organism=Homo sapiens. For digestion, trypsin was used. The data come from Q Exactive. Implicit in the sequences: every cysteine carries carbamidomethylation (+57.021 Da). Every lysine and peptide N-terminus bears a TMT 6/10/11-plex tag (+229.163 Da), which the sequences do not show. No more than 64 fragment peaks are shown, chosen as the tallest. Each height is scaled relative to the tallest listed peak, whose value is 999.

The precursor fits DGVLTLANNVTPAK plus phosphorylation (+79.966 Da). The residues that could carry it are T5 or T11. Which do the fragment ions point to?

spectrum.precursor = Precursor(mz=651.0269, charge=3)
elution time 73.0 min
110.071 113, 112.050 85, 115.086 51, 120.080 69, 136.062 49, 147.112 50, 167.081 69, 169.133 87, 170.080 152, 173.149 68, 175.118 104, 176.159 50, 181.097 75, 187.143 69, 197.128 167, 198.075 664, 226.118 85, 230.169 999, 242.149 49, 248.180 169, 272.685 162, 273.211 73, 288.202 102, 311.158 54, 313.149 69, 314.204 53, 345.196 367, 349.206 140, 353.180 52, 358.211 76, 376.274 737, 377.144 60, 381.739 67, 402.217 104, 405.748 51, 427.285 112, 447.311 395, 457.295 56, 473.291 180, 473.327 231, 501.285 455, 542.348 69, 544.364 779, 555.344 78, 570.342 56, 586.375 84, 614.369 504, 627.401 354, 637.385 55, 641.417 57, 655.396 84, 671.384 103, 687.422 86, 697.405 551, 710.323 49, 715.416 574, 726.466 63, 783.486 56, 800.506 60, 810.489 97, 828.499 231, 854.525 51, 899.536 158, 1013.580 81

The site turns out to be T11: DGVLTLANNVT[+79.9663]PAK. Checked against b5 at 715.416, b6 at 828.499 and b7 at 899.536: T11 fits, no fit for T5.

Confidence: 99%
Annotation: whole tag 230.17, y3(2+) 272.69, y4-98(2+) 314.20, b1 345.20, y1 376.27, b2 402.22, y2 447.31, a3 473.29, b3 501.29, y3 544.36, a4 586.38, b4 614.37, y4-98 627.40, a5 687.42, b5-18 697.41, b5 715.42, y5-98 726.47, a6 800.51, b6-18 810.49, b6 828.50, b7 899.54, b8 1013.58